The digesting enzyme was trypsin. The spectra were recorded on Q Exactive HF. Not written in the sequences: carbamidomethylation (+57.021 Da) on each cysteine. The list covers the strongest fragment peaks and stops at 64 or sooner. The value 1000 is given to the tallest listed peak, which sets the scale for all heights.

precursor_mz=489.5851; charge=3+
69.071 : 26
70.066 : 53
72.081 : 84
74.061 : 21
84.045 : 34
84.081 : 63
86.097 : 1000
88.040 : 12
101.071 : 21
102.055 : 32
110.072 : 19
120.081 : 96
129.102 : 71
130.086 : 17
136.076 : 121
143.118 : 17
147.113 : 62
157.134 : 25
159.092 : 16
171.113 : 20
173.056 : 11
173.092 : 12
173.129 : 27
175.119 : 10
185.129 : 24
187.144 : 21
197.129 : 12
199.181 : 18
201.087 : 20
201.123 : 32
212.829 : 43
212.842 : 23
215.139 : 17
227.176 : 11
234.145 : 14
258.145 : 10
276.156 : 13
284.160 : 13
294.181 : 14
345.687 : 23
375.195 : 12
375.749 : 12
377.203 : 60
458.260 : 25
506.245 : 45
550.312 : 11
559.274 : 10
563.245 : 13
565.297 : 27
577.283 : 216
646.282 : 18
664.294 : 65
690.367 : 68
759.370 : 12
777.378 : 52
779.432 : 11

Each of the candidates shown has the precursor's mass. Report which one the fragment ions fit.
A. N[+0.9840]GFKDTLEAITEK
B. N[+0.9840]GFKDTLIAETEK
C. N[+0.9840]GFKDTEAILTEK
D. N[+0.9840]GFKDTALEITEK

Select B (N[+0.9840]GFKDTLIAETEK). Matched b and y ion counts: 10 for A, 12 for B, 7 for C and 7 for D.

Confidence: firm
Identified fragments: 86.097: imm(L/I); 577.283: y5+; 120.081: imm(F); 129.102: y1-H2O+; 690.367: y6+; 664.294: b6+; 84.081: imm(K-NH3); 147.113: y1+; 377.203: y3+; 777.378: b7+; 506.245: y4+; 84.045: imm(E-H2O); 102.055: imm(E); 458.260: internal KDTL; 157.134: internal IA-CO; 185.129: internal IA; 345.687: y6++; 187.144: internal TL-CO; 74.061: y1++; 201.087: internal AE; 646.282: b6-H2O+; 199.181: internal LI-CO; 215.139: internal TL; 130.086: y1-NH3+; 563.245: b5+; 276.156: y2+; 197.129: internal TL-H2O; 173.092: internal AE-CO; 88.040: a1+; 759.370: b7-H2O+; 173.056: b2+; 227.176: internal LI; 559.274: y5-H2O+; 258.145: y2-H2O+